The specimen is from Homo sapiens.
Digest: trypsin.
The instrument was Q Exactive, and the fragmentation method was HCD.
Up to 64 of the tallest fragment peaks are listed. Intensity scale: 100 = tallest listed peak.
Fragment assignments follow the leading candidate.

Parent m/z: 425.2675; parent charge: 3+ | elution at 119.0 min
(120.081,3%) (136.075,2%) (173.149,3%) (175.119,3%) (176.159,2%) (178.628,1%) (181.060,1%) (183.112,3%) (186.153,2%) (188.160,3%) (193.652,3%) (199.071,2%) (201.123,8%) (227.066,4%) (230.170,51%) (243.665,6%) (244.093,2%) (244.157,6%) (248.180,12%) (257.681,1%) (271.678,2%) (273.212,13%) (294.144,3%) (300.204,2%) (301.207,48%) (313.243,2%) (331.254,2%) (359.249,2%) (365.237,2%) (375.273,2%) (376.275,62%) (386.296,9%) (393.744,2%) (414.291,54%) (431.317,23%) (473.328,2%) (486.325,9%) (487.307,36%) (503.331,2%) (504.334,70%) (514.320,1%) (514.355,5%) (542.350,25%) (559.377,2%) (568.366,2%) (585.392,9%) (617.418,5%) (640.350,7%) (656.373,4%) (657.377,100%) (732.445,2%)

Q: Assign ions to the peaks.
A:
| m/z | ion |
|---|---|
| 376.275 | y1 |
| 504.334 | y2 |
| 617.418 | y3 |
| 732.445 | y4 |
| 301.207 | b1 |
| 414.291 | b2 |
| 542.350 | b3 |
| 657.377 | b4 |
| 359.249 | y1-NH3 |
| 486.325 | y2-H2O |
| 244.157 | y2-NH3++ |
| 640.350 | b4-NH3 |
| 273.212 | a1 |
| 386.296 | a2 |
| 514.355 | a3 |
| 244.093 | internal QD |
| 230.170 | intact tag |

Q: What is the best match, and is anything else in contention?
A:
  [TMT6plex]-ALQDIQK[TMT6plex] 99%

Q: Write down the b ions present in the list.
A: b1, b2, b3 and b4.

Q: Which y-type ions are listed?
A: y1, y2, y3 and y4.

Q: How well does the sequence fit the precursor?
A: A theoretical m/z of 425.2675 puts the error at 0.0 ppm.